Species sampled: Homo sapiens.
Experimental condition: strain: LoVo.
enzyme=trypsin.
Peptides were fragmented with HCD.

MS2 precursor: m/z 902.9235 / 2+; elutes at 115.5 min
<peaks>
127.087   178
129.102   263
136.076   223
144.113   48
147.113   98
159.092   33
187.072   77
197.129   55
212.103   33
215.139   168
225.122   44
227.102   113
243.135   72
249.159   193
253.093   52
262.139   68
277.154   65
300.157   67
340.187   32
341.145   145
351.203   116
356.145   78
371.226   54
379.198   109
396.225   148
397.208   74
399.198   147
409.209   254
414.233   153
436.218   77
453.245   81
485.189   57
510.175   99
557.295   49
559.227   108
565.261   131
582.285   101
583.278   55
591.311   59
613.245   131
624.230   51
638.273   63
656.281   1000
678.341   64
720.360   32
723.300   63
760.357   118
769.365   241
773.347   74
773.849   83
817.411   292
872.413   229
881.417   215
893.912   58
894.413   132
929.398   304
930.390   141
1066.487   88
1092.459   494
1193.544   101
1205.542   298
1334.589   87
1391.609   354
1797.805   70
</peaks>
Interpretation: [+43.0058]-ELKGELYC[+57.0215]LPC[+57.0215]HDK, probability 0.98
Precursor mass error: +2.2 ppm
Intensity explained: 62%
Bonds covered: 12 of 13
Measured neutral mass: 1803.832 Da
Residues the ladder does not order: E1-L2
Interpreted peaks: {"656.281": "y5", "1092.459": "y8", "1391.609": "y11", "929.398": "y7", "1205.542": "y9", "129.102": "y1-H2O", "769.365": "y6", "136.076": "immonium Y", "249.159": "LY-CO internal", "215.139": "EL-CO internal", "414.233": "b3", "396.225": "b3-H2O", "399.198": "y3", "894.413": "precursor-NH3++", "760.357": "y12++", "559.227": "y4", "582.285": "b5-H2O", "510.175": "PC[+57.0215]HD internal", "147.113": "y1", "1334.589": "y10", "453.245": "b4-H2O", "187.072": "GE internal", "397.208": "b3-NH3", "243.135": "EL internal", "262.139": "y2", "300.157": "GEL internal", "277.154": "LY internal", "638.273": "y5-H2O", "893.912": "precursor-H2O++", "253.093": "HD internal", "225.122": "EL-H2O internal"}